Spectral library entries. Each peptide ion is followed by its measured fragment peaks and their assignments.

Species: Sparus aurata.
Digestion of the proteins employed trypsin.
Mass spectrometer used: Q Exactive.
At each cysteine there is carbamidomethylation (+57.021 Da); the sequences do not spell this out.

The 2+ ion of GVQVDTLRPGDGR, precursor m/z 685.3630
100.489 4
101.071 16 imm. Q
110.071 4
118.932 3
129.066 4
129.102 15 a2
143.118 4
147.113 3
157.060 8
157.097 10 b2
158.092 6 y1-NH3
175.119 12 y1
181.265 3
199.108 7
215.113 5 y2-NH3
227.102 8
232.140 100 y2
244.092 4
244.165 10
275.744 3
285.155 15 b3
296.088 4
296.123 4
342.129 19
369.199 22
375.564 3
384.224 4 b4
413.204 4
418.545 3
429.159 5
436.239 25 y8 2+
441.198 7
468.267 21
501.240 19 y5
510.220 4
524.311 3
536.166 4
540.267 6
553.799 15
567.334 22
584.188 3
597.317 3
597.817 6
640.337 9
656.407 4
663.348 4
666.403 33
676.859 5
714.031 4
742.844 3
765.472 15
786.211 4
869.482 7 b8
880.495 12
902.377 3
925.393 3
969.465 9 y9-NH3
1009.536 8
1031.409 8
1068.539 5 y10-NH3
1106.591 8
1138.578 46 b11
1165.293 3
1213.607 3
Estimated probability: 0.99

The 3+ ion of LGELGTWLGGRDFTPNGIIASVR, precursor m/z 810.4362
169.133 5
171.113 40 b2
175.119 18 y1
187.071 13 int(GE)
197.128 8
202.082 6
212.103 8 int(PN)
215.139 6 int(EL-CO)
216.670 6
243.134 8 int(EL)
254.149 8
259.104 5
269.124 7 int(PNG)
272.160 15 a3
272.174 5
300.155 63 b3
312.156 5
327.146 5
357.175 5 int(GELG)
361.218 6 y3
365.181 6
432.255 16 y4
440.213 5
442.264 5 a5
463.774 11 y9 2+
470.261 5 b5
545.340 29 y5
553.300 9 b6-H2O
618.302 8
634.291 5
715.446 13 y7
739.377 7 b7-H2O
752.407 5
758.403 4
771.908 4 y15-NH3 2+
780.417 60 y15 2+
829.489 19 y8
836.960 42 y16 2+
921.488 7 y17-NH3 2+
926.539 66 y9
929.997 38 y17 2+
933.455 6
947.461 7
958.510 6
972.016 5 y18-NH3 2+
980.522 30 y18 2+
987.521 7
1000.027 10 y19-H2O 2+
1000.524 22 y19-NH3 2+
1009.033 100 y19 2+
1027.585 10 y10
1056.570 7 y20-H2O 2+
1065.575 32 y20 2+
1130.096 9 y21 2+
1143.581 21
1150.098 8 y22-NH3 2+
1158.608 25 y22 2+
1174.659 14 y11
1204.608 5
1289.683 8 y12
1475.761 9 a14
1503.757 5 b14
1504.766 7 b14 isotope
1542.803 8 y15-NH3
Estimated probability: 0.99

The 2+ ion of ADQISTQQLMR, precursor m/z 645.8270
92.490 31
93.221 14
97.737 18
100.716 14
101.071 60 imm. Q
101.079 14
102.388 15
110.563 19
127.081 17
132.908 19
136.180 15
175.119 30 y1
187.071 30 b2
196.554 22
197.129 17
208.529 17
244.092 21
247.094 19
283.041 22
306.160 22 y2
315.129 51 b3
330.367 19
339.531 19
364.339 19
366.619 18
431.388 18
442.261 30
508.027 20
543.789 28 y9-H2O 2+
547.301 27 y4
663.139 18
708.706 19
759.817 18
776.401 48 y6
863.439 100 y7
976.523 43 y8
1195.879 20
Estimated probability: 0.99